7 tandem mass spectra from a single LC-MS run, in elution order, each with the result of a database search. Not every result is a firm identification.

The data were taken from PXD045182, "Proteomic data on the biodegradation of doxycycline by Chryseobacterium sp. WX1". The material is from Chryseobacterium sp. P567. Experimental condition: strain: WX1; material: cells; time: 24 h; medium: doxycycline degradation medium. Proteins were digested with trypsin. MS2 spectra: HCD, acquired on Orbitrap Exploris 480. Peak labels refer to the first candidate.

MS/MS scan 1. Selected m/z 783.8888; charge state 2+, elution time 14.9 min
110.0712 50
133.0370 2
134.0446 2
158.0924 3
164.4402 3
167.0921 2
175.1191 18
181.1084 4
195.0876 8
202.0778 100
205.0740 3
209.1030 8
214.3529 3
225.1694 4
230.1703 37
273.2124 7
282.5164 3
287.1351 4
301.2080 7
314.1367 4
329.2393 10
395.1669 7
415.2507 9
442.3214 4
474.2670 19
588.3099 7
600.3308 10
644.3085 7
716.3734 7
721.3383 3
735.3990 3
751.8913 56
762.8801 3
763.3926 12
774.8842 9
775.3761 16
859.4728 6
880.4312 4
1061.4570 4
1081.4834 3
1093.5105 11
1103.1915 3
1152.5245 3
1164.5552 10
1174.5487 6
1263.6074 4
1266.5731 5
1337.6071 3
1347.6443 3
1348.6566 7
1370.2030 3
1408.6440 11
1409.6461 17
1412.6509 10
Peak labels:
- y1, 175.1191
- y4, 474.2670
- y5, 588.3099
- y9, 1081.4834
- y10, 1152.5245
- y11, 1266.5731
- b1, 301.2080
- b2, 415.2507
- b4, 600.3308
- b5, 763.3926
- b8, 1093.5105
- b9, 1164.5552
- b10, 1263.6074
- y1-NH3, 158.0924
- y2-NH3, 287.1351
- a1, 273.2124
- a5, 735.3990
- parent-H2O(2+), 774.8842
- parent-NH3(2+), 775.3761
- intact tag, 230.1703
Ranked matches:
* (tmt)-ANANYTN(deam)NAVER: moderate
* (tmt)-ANANYTNN(deam)AVER: very low
Too few site-determining ions to place the modification firmly.
Precursor neutral mass: 1565.763 Da

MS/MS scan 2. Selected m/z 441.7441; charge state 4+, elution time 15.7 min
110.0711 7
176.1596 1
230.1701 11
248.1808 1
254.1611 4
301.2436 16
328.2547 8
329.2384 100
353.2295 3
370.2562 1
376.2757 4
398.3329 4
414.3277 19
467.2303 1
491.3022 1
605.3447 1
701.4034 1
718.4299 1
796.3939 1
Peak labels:
- y1, 376.2757
- y2, 491.3022
- y3, 605.3447
- y4, 718.4299
- b2, 254.1611
- b3, 353.2295
- b7, 796.3939
- b8(2+), 467.2303
- y4-NH3, 701.4034
- imm. H, 110.0711
- intact tag, 230.1701
Ranked matches:
* RPVQEDAHLINDK(tmt): high
Calculated mass: 1762.9529 Da
Error: -3.2 ppm
Intensity explained: 19%
Cleavages seen: 8 of 12
Precursor neutral mass: 1762.947 Da

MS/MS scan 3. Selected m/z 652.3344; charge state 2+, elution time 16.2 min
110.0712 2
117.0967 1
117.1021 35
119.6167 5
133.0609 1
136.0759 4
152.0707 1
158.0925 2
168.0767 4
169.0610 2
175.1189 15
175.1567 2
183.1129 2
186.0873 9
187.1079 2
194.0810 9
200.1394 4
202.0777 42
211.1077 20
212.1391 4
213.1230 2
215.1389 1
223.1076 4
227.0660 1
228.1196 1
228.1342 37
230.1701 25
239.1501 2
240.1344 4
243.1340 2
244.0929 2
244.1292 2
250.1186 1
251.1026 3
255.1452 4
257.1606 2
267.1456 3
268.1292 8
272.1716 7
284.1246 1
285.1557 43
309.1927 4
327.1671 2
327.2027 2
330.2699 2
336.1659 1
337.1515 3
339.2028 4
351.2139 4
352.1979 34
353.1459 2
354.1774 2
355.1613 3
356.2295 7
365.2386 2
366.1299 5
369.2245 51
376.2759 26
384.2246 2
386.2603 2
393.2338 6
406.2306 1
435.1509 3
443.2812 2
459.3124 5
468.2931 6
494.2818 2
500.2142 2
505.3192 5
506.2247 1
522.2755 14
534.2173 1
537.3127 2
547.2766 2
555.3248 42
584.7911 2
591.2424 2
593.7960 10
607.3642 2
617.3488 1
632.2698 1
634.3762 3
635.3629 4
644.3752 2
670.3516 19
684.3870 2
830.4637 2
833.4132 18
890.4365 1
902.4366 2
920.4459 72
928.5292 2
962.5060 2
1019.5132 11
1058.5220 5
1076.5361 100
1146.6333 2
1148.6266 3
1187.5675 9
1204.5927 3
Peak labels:
- y1, 175.1189
- y2, 272.1716
- y3, 369.2245
- y4, 468.2931
- y5, 555.3248
- y6, 670.3516
- y7, 833.4132
- y8, 920.4459
- y9, 1019.5132
- y10, 1076.5361
- y11, 1204.5927
- b2, 228.1342
- b3, 285.1557
- b4, 384.2246
- y1-NH3, 158.0925
- y2-NH3, 255.1452
- y3-H2O, 351.2139
- y3-NH3, 352.1979
- y5-H2O, 537.3127
- y6-NH3(2+), 327.1671
- y8-H2O, 902.4366
- y10-H2O, 1058.5220
- y11-NH3, 1187.5675
- y11-H2O(2+), 593.7960
- b2-NH3, 211.1077
- b3-H2O, 267.1456
- b3-NH3, 268.1292
- a2, 200.1394
- a3, 257.1606
- a4, 356.2295
- internal QG, 186.0873
- internal VS, 187.1079
- internal SY-CO, 223.1076
- internal GVS, 244.1292
- internal SY, 251.1026
- internal SYD, 366.1299
- imm. Y, 136.0759
Ranked matches:
* VQGVSYDSVPPR: very high
Calculated mass: 1302.6568 Da
Error: -2.0 ppm
Intensity explained: 67%
Cleavages seen: 11 of 11
Precursor neutral mass: 1302.654 Da

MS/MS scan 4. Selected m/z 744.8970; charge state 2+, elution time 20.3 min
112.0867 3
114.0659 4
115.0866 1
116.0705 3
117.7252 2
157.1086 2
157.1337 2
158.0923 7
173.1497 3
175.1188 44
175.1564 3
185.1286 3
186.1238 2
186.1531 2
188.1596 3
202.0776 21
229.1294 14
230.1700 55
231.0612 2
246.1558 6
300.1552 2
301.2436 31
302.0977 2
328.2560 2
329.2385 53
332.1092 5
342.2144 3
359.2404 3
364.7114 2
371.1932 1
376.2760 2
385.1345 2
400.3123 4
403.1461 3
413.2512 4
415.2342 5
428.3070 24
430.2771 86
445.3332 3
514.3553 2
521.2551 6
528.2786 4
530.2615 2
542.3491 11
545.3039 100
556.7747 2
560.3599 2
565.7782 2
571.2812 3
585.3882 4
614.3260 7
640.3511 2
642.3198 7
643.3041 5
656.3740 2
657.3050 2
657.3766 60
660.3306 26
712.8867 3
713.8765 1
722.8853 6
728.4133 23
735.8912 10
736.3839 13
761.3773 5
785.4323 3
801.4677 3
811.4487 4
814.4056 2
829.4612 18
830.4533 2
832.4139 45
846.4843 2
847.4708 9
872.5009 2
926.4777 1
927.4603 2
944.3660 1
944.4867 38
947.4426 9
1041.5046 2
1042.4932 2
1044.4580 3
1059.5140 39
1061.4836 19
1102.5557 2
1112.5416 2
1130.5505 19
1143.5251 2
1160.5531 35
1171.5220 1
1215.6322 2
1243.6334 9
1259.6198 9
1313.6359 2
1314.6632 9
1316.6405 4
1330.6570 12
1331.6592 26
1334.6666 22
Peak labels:
- y1, 175.1188
- y2, 246.1558
- y3, 359.2404
- y4, 430.2771
- y5, 545.3039
- y6, 660.3306
- y7, 761.3773
- y8, 832.4139
- y9, 947.4426
- y10, 1061.4836
- y11, 1160.5531
- b1, 329.2385
- b2, 428.3070
- b3, 542.3491
- b4, 657.3766
- b5, 728.4133
- b6, 829.4612
- b7, 944.4867
- b8, 1059.5140
- b9, 1130.5505
- b10, 1243.6334
- b11, 1314.6632
- y1-H2O, 157.1086
- y1-NH3, 158.0923
- y2-NH3, 229.1294
- y3-NH3, 342.2144
- y4-NH3, 413.2512
- y5-NH3, 528.2786
- y6-H2O, 642.3198
- y6-NH3, 643.3041
- y8-H2O, 814.4056
- y10-NH3, 1044.4580
- y11-NH3, 1143.5251
- b4-NH3, 640.3511
- b6-H2O, 811.4487
- b7-H2O, 926.4777
- b7-NH3, 927.4603
- b8-H2O, 1041.5046
- b8-NH3, 1042.4932
- b9-H2O, 1112.5416
- a1, 301.2436
- a2, 400.3123
- a3, 514.3553
- a6, 801.4677
- a9, 1102.5557
- parent-H2O(2+), 735.8912
- parent-NH3(2+), 736.3839
- internal AL-CO, 157.1337
- internal AL, 185.1286
- internal N(deam)D, 231.0612
- internal DAL, 300.1552
- internal N(deam)DA, 302.0977
- internal TN(deam)D, 332.1092
- internal DALA, 371.1932
- internal DATN(deam), 403.1461
- imm. R-NH3, 112.0867
- intact tag, 230.1700
Ranked matches:
* (tmt)-VVNDATN(deam)DALAR: very high
Calculated mass: 1487.7783 Da
Error: +0.8 ppm
Intensity explained: 82%
Cleavages seen: 11 of 11
Precursor neutral mass: 1487.779 Da

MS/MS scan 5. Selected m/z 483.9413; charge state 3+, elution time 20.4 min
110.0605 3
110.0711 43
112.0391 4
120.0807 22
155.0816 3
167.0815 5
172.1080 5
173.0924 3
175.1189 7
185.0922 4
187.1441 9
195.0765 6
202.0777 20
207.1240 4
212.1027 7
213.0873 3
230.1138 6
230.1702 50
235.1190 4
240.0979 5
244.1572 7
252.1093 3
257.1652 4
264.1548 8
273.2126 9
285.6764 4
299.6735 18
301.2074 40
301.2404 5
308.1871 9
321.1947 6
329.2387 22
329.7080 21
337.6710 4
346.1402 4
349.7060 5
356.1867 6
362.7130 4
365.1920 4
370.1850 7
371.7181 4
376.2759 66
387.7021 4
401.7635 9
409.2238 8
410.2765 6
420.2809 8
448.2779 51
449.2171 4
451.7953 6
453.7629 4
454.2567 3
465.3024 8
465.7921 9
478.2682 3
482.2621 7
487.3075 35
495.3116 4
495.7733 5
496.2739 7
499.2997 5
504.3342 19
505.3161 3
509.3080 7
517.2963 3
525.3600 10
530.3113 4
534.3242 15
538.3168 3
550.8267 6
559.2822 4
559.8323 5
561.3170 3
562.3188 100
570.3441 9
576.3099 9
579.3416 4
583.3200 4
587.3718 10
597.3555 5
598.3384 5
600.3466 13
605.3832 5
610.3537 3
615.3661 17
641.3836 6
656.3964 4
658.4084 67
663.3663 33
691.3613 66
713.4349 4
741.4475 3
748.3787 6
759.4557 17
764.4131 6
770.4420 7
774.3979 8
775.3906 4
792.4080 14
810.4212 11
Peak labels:
- y1, 376.2759
- y2, 504.3342
- y3, 587.3718
- y4, 658.4084
- y4(2+), 329.7080
- y5, 759.4557
- b1, 301.2074
- b2, 448.2779
- b3, 562.3188
- b4, 691.3613
- b5, 792.4080
- y2-NH3, 487.3075
- y2-NH3(2+), 244.1572
- y3-NH3, 570.3441
- y3-NH3(2+), 285.6764
- y4-NH3, 641.3836
- y4-NH3(2+), 321.1947
- y5-H2O, 741.4475
- y5-NH3(2+), 371.7181
- b5-H2O, 774.3979
- a1, 273.2126
- a2, 420.2809
- a3, 534.3242
- a4, 663.3663
- a5, 764.4131
- parent-NH3(3+), 478.2682
- internal AT(-h2o), 155.0816
- internal TA, 173.0924
- internal T(-h2o)Q, 212.1027
- imm. F, 120.0807
- intact tag, 230.1702
Ranked matches:
* (tmt)-AFNETAT(-h2o)QK(tmt): high
Calculated mass: 1448.8029 Da
Error: -0.6 ppm
Intensity explained: 60%
Cleavages seen: 8 of 8
Precursor neutral mass: 1448.802 Da

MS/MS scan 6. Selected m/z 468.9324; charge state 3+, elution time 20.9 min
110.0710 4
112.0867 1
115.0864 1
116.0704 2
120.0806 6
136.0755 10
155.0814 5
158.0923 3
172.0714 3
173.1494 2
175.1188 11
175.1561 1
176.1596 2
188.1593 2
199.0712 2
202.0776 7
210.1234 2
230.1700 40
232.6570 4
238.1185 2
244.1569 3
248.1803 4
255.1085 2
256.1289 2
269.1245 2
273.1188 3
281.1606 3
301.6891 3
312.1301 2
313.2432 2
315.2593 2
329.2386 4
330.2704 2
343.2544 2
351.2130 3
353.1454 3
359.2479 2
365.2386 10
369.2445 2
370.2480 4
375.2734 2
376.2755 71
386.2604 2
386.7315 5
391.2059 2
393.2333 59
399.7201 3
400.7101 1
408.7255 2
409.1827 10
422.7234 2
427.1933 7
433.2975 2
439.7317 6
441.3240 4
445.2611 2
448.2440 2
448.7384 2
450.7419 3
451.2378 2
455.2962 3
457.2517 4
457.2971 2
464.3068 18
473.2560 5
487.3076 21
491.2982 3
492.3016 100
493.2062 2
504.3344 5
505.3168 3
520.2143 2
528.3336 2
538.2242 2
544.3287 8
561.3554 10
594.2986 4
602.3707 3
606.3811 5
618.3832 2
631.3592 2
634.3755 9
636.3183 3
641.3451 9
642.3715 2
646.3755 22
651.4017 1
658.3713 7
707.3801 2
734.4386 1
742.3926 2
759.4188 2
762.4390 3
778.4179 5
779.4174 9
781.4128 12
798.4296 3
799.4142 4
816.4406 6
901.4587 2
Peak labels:
- y1, 376.2755
- y2, 504.3344
- y3, 561.3554
- y4, 658.3713
- y5, 759.4188
- y6, 816.4406
- y6(2+), 408.7255
- y7(2+), 457.2517
- b1, 393.2333
- b2, 492.3016
- b4, 646.3755
- b7, 901.4587
- y1-NH3, 359.2479
- y2-NH3, 487.3076
- y2-NH3(2+), 244.1569
- y3-NH3, 544.3287
- y4-NH3, 641.3451
- y5-NH3, 742.3926
- y6-H2O, 798.4296
- y6-NH3, 799.4142
- y6-H2O(2+), 399.7201
- y7-H2O(2+), 448.2440
- y7-NH3(2+), 448.7384
- a1, 365.2386
- a2, 464.3068
- a4, 618.3832
- internal PG, 155.0814
- internal TD(-h2o), 199.0712
- internal PGT-H2O, 238.1185
- internal PGT, 256.1289
- internal PGTD(-h2o), 353.1454
- internal PGTD(-h2o)GQ, 538.2242
- imm. Y, 136.0755
- intact tag, 230.1700
Ranked matches:
* (tmt)-YVPGTD(-h2o)GQK(tmt): moderate
* (tmt)-YVPGT(-h2o)DGQK(tmt): very low
Too few site-determining ions to place the modification firmly.
Precursor neutral mass: 1403.775 Da

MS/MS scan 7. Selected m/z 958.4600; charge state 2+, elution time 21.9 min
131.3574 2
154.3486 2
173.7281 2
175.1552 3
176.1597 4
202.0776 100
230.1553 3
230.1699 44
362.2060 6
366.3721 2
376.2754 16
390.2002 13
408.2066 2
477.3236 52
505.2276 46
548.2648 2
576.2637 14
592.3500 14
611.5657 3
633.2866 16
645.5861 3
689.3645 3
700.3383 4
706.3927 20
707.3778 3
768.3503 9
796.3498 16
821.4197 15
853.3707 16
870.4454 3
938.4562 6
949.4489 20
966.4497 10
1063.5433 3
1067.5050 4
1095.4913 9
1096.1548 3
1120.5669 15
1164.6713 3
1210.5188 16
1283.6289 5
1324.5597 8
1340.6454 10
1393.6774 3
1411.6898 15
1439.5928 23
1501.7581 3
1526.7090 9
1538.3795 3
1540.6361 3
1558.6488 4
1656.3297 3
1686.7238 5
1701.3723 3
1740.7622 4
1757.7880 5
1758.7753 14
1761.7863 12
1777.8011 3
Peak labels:
- y1, 376.2754
- y2, 477.3236
- y3, 592.3500
- y4, 706.3927
- y5, 821.4197
- y7, 1063.5433
- y8, 1120.5669
- y9, 1283.6289
- y10, 1340.6454
- y11, 1411.6898
- y12, 1526.7090
- b1, 390.2002
- b2, 505.2276
- b3, 576.2637
- b4, 633.2866
- b5, 796.3498
- b6, 853.3707
- b7, 966.4497
- b8, 1095.4913
- b9, 1210.5188
- b10, 1324.5597
- b11, 1439.5928
- b12, 1540.6361
- y4-NH3, 689.3645
- y11-H2O, 1393.6774
- a1, 362.2060
- a3, 548.2648
- a5, 768.3503
- a7, 938.4562
- a8, 1067.5050
- parent-H2O(2+), 949.4489
- intact tag, 230.1699
Ranked matches:
* (tmt)-C(cam)DAGYGIEN(deam)NDTK(tmt): high
Calculated mass: 1914.9035 Da
Error: +1.0 ppm
Intensity explained: 70%
Cleavages seen: 12 of 12
Precursor neutral mass: 1914.905 Da